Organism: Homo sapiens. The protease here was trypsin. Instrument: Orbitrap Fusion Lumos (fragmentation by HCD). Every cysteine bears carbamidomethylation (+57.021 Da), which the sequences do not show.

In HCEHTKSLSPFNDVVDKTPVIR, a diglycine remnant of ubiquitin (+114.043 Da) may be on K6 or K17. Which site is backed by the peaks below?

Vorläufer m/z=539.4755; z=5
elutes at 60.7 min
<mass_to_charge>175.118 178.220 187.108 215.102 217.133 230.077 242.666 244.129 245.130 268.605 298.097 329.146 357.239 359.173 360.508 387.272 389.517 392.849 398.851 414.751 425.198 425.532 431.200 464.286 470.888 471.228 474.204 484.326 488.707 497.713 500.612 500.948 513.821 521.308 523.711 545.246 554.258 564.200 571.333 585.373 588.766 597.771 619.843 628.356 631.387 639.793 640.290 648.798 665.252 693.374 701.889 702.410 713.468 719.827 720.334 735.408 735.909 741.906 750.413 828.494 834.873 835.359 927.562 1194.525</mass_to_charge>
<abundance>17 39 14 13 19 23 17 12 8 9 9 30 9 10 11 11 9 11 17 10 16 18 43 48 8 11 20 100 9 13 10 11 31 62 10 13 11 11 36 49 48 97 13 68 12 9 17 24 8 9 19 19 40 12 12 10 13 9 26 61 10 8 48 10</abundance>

Judged by y8++ at 464.286, b9++ at 597.771 and y7 at 828.494, the fit is to K6 and not to K17. Assigned site K6: HCEHTK[+114.0429]SLSPFNDVVDKTPVIR.

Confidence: confident
Peak labels: 175.118 = y1 | 387.272 = y3 | 484.326 = y4 | 242.666 = y4++ | 585.373 = y5 | 713.468 = y6 | 357.239 = y6++ | 828.494 = y7 | 414.751 = y7++ | 927.562 = y8 | 464.286 = y8++ | 513.821 = y9++ | 571.333 = y10++ | 628.356 = y11++ | 701.889 = y12++ | 750.413 = y13++ | 500.612 = y13+++ | 298.097 = b2 | 564.200 = b4 | 665.252 = b5 | 497.713 = b7++ | 554.258 = b8++ | 1194.525 = b9 | 597.771 = b9++ | 398.851 = b9+++ | 431.200 = b10+++ | 719.827 = b11++ | 619.843 = y11-NH3++ | 693.374 = y12-NH3++ | 741.906 = y13-NH3++ | 488.707 = b7-H2O++ | 545.246 = b8-H2O++ | 588.766 = b9-H2O++ | 187.108 = DV-CO internal | 215.102 = DV internal | 217.133 = PF-CO internal | 230.077 = ND internal | 244.129 = DK internal | 245.130 = PF internal | 329.146 = NDV internal | 359.173 = PFN internal | 500.948 = y13+++ isotope | 720.334 = b11++ isotope